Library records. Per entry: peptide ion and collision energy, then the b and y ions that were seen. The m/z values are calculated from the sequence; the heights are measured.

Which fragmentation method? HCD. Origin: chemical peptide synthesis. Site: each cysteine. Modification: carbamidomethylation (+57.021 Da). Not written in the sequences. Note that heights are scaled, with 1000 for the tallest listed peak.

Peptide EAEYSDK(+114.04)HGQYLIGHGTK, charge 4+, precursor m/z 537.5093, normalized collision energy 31
147.113 [90] y1,
201.087 [200] b2,
221.624 [120] y4^2,
248.160 [30] y2,
250.135 [120] y5^2,
305.182 [260] y3,
306.677 [120] y6^2,
330.130 [60] b3,
363.219 [50] y7^2,
404.216 [30] y11^3,
442.241 [170] y4,
444.751 [60] y8^2,
484.928 [170] y12^3,
499.262 [1000] y5,
523.271 [140] y13^3,
537.291 [210] y10^2,
552.281 [520] y14^3,
605.820 [170] y11^2,
606.636 [590] y15^3,
612.346 [890] y6,
649.650 [50] y16^3,
667.641 [30] b17^3,
673.329 [100] y17^3,
725.430 [290] y7,
726.889 [110] y12^2,
768.342 [30] b12^2,
784.402 [120] y13^2,
827.918 [390] y14^2,
888.494 [150] y8,
909.450 [70] y15^2,
1073.574 [50] y10

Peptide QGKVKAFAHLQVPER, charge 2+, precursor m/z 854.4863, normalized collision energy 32
175.119 [210] y1,
186.087 [60] b2,
304.162 [30] y2,
314.182 [170] b3,
401.214 [500] y3,
413.251 [300] b4,
500.283 [170] y4,
584.317 [50] y10^2,
612.383 [40] b6,
628.341 [220] y5,
648.365 [180] y11^2,
697.899 [130] y12^2,
741.425 [330] y6,
761.946 [140] y13^2,
767.430 [70] b14^2,
790.457 [90] y14^2,
830.488 [40] b8,
878.484 [520] y7,
949.521 [470] y8,
1080.631 [40] b10,
1096.590 [600] y9,
1167.627 [1000] y10,
1208.690 [40] b11,
1295.722 [660] y11,
1307.758 [60] b12,
1394.790 [200] y12

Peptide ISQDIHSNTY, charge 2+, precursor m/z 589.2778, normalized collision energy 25
182.081 [390] y1,
201.123 [380] b2,
283.129 [210] y2,
329.182 [20] b3,
444.209 [100] b4,
448.217 [70] b8^2,
484.204 [20] y4,
489.220 [200] y8^2,
498.741 [220] b9^2,
532.736 [150] y9^2,
557.293 [60] b5,
621.263 [180] y5,
694.352 [90] b6,
734.347 [130] y6,
781.384 [40] b7,
849.374 [310] y7,
895.427 [170] b8,
977.432 [520] y8,
996.474 [280] b9,
1064.464 [1000] y9